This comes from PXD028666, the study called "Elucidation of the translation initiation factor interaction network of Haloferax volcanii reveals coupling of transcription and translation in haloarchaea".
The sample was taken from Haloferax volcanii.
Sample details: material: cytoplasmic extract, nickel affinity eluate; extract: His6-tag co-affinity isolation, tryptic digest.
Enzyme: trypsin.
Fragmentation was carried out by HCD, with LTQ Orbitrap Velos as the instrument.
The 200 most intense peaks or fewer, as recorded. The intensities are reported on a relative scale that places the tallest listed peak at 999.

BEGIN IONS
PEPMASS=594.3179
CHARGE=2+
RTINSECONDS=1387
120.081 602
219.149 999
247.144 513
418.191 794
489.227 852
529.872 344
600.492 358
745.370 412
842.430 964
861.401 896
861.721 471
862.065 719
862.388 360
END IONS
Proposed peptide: VFVPSAQHFR 0.90
Modifications: none; Chemical formula: C56H82N16O13; Calculated monoisotopic mass: 1186.6247 Da; Error: -2.9 ppm; Cleavages seen: 3 of 9
Peak assignments:
120.081 → immonium F
219.149 → a(2)
247.144 → b(2)
745.370 → y(6)
842.430 → y(7)